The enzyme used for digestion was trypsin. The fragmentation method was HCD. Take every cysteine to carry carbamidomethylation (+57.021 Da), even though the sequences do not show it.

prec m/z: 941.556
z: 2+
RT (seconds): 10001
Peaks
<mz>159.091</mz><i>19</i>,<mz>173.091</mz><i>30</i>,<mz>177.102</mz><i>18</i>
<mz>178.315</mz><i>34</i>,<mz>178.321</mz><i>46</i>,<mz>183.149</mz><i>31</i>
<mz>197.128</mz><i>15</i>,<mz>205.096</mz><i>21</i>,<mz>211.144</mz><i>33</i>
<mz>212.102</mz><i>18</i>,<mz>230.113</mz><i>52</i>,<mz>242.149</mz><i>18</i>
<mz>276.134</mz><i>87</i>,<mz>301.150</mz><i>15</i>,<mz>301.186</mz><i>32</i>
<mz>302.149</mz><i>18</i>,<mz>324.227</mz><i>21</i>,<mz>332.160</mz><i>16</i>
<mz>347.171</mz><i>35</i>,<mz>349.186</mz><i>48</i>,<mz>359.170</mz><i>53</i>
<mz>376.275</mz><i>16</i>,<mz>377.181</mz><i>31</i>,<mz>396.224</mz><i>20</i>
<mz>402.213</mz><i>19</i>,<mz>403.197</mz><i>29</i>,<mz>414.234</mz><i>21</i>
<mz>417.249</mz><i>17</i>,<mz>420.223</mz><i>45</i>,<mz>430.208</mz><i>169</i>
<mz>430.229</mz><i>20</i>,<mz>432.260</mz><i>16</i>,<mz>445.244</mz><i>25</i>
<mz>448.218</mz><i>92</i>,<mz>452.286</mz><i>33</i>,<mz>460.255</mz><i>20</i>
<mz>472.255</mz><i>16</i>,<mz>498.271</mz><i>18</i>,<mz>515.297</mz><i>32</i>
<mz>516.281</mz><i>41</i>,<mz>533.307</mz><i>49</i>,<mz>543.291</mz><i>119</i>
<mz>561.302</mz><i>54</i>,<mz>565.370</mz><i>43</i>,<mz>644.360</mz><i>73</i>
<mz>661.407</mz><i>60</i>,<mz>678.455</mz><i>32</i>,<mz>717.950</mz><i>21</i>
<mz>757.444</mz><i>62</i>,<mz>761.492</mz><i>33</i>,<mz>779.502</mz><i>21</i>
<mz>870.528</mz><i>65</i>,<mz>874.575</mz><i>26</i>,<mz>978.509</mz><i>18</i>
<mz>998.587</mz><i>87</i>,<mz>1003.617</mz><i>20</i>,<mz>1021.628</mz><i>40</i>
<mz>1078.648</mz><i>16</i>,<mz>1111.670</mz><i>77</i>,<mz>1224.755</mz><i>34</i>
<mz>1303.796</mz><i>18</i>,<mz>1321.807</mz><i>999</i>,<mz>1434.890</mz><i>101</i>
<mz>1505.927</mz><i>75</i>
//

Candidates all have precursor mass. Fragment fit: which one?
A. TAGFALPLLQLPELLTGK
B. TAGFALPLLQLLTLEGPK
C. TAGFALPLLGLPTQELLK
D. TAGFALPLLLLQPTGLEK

B. Compare the matched b and y ions: 15 for A, 18 for B, 13 for C and 14 for D.

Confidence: 0.99
Peak assignments:
ion	m/z
b2	173.09
internal-GF-CO	177.10
internal-LP-CO	183.15
internal-GF	205.10
internal-LP	211.14
b3-H2O	212.10
b3	230.11
internal-LQ	242.15
internal-AGF	276.13
y3	301.19
internal-LPL	324.23
internal-AGFA	347.17
a4	349.19
b4-H2O	359.17
b4	377.18
a5	420.22
b5-H2O	430.21
y4	430.23
b5	448.22
internal-PLLQ	452.29
a6	533.31
b6-H2O	543.29
b6	561.30
internal-PLLQL	565.37
y6	644.36
y12^2	661.41
internal-PLLQLL	678.46
y13^2	717.95
y7	757.44
y8	870.53
y9	998.59
y10	1111.67
y11	1224.76
y12-H2O	1303.80
y12	1321.81
y13	1434.89
y14	1505.93